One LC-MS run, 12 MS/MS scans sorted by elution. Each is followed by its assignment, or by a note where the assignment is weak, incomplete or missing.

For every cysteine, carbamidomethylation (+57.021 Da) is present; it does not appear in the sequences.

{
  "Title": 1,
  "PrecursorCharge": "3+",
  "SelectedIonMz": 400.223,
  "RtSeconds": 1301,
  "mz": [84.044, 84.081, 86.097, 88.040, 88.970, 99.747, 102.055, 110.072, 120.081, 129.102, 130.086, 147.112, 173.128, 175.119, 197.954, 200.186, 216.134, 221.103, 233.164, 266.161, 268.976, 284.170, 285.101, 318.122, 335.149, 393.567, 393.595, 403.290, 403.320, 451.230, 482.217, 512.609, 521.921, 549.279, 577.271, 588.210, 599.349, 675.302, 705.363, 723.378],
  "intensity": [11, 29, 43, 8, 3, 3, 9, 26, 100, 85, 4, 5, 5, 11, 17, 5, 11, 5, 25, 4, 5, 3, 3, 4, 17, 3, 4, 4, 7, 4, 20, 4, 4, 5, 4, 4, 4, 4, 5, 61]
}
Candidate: no peptide assigned

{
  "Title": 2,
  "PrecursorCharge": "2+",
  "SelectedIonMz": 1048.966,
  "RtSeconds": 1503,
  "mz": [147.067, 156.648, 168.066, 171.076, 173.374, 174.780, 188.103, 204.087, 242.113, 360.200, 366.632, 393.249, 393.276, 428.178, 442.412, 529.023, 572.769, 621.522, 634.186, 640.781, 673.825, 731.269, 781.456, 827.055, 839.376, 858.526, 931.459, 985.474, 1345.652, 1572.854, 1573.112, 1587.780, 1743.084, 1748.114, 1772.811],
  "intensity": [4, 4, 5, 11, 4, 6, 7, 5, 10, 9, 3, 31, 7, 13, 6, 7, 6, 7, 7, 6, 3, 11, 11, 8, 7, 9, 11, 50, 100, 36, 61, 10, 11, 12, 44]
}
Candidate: unassigned

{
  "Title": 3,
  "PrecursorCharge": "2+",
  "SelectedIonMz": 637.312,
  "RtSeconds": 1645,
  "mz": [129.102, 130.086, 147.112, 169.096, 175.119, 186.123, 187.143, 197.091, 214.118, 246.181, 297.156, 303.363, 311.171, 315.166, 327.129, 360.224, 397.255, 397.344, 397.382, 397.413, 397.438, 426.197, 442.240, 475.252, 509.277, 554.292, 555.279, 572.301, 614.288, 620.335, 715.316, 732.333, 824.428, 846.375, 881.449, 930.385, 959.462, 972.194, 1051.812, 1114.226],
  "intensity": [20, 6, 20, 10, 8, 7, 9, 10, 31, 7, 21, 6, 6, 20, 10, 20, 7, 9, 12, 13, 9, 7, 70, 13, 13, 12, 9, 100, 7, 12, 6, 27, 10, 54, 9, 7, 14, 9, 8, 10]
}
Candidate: SQVLCTICHR - doubtful, 35%
Labelled peaks: 175.119 y1; 297.156 b3-H2O; 315.166 b3; 846.375 y6; 959.462 y7

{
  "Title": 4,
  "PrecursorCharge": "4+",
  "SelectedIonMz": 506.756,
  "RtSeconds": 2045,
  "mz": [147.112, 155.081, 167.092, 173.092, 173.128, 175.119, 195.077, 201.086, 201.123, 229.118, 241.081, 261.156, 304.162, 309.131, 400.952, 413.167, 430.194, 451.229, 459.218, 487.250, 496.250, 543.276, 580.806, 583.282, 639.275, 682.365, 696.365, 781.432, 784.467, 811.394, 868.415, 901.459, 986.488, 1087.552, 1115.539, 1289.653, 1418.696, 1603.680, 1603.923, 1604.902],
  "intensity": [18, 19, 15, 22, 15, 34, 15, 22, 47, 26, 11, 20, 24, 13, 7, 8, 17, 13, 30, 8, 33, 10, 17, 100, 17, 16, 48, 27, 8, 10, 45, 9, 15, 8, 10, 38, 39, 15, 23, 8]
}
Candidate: no reliable match

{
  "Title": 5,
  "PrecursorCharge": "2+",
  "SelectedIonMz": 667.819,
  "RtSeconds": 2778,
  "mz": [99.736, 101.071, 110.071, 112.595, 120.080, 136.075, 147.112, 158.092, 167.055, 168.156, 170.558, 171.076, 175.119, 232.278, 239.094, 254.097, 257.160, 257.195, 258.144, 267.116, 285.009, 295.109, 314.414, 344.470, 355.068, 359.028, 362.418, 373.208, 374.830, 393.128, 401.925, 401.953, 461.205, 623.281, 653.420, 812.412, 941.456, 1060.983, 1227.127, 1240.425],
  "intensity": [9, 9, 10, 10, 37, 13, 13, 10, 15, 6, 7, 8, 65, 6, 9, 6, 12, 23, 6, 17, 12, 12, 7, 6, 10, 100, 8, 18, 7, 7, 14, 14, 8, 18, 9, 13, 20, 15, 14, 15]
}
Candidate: M[+15.9949]FVELNPDPEK - leaning, 70%
Labelled peaks: 120.080 imm F; 147.112 y1; 258.144 y2-H2O; 267.116 a2; 295.109 b2; 373.208 y3; 812.412 y7; 941.456 y8

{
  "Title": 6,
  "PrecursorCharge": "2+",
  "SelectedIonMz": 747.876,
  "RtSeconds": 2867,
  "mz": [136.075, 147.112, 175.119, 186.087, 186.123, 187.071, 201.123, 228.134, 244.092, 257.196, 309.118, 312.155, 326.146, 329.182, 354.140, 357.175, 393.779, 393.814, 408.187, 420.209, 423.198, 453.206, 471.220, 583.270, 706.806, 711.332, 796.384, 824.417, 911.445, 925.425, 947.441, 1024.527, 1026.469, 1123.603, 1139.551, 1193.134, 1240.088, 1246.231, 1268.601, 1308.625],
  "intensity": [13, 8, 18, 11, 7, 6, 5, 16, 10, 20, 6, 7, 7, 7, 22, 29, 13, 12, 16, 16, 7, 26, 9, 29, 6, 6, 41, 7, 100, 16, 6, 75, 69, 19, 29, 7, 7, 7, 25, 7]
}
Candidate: none found

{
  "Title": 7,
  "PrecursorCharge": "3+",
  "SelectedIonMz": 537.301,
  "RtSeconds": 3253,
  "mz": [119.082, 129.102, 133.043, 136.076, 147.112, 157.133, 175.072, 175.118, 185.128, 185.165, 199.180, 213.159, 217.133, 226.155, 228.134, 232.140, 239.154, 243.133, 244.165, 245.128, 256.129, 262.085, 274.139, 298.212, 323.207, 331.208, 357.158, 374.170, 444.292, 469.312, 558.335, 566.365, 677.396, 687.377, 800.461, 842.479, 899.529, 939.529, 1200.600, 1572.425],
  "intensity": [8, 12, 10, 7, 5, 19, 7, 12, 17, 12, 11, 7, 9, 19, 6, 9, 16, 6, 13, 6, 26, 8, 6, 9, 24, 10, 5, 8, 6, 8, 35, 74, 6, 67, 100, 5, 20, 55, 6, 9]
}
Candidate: IIDDIKSNSHNLLK - tentative, 40%; else KINRMYNVFSLPK - doubtful, 15%
More than one sequence is compatible with the scan.
Labelled peaks under the best match: 129.102 y1-H2O; 147.112 y1; 199.180 a2; 244.165 y4^2+; 469.312 y4-H2O

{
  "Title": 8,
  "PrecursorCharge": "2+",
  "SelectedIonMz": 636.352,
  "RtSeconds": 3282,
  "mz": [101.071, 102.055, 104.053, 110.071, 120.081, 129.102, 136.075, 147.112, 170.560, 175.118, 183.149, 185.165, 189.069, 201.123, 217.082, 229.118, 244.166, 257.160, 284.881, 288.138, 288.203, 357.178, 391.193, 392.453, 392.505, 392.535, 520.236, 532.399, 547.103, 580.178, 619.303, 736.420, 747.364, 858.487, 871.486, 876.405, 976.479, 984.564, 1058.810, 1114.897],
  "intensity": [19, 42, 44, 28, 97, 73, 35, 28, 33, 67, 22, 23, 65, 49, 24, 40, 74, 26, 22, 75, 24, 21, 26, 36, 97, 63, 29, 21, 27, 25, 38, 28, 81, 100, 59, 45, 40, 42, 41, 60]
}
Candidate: MGVLNEVITAPK - leaning, 80%
Labelled peaks: 102.055 imm E; 104.053 imm M; 129.102 y1-H2O; 147.112 y1; 189.069 b2; 244.166 y2; 288.138 b3; 357.178 internal-LNE; 871.486 y8; 984.564 y9

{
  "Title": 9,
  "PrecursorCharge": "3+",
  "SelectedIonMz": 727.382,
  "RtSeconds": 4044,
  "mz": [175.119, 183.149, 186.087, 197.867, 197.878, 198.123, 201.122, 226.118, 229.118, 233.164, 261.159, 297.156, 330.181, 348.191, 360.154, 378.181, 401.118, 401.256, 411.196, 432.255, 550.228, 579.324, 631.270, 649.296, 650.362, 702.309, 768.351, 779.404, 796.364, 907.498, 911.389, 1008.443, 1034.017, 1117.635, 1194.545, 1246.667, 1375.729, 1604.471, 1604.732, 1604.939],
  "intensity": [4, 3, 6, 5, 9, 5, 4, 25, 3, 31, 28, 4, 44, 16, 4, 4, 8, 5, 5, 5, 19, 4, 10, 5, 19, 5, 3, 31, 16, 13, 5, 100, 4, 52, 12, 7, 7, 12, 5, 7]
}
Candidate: none found
Several fragments fit a peptide of similar m/z: LFSVPDFVGDACK (2+), giving 261.159 b2; 348.191 b3; 378.181 y3; 550.228 y5; 649.296 y6; 796.364 y7; 911.389 y8; 1008.443 y9; 1194.545 y11

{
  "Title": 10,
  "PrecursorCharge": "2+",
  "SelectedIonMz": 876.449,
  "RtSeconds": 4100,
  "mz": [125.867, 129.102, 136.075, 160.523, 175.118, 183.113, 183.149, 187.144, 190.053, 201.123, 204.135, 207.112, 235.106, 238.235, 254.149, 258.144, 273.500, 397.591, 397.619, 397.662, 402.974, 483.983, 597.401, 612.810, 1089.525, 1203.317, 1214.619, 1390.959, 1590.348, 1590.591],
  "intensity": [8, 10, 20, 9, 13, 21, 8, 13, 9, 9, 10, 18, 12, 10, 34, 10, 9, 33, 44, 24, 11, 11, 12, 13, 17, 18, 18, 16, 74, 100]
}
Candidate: unidentified

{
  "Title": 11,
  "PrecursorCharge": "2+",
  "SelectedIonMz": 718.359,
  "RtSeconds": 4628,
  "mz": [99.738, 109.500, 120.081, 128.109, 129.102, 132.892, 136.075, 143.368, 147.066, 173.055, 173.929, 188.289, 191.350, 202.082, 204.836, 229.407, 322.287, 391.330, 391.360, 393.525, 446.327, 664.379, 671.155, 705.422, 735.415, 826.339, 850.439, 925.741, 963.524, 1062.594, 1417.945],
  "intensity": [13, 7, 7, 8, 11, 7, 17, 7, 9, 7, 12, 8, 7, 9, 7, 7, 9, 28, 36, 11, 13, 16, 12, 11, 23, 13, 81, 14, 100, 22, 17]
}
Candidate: no peptide assigned

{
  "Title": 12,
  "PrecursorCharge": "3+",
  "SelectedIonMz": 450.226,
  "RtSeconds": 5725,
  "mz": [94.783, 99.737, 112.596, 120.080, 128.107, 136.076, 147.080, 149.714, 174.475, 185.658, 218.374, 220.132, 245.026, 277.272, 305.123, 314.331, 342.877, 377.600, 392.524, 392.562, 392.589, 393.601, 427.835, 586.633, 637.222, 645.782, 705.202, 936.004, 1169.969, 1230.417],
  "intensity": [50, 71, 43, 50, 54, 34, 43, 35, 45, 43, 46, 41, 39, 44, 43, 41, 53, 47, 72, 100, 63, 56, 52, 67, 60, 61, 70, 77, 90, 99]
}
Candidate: no peptide assigned

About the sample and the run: The origin of the sample is Schistosoma mansoni. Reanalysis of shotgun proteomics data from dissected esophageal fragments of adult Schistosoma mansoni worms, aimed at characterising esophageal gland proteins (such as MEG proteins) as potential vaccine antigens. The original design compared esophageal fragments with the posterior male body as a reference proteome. Recorded for this sample: material: esophageal fragment of adult worm; time: adult, 45 days after mouse infection. Digest: trypsin. Spectrometer: Q Exactive HF.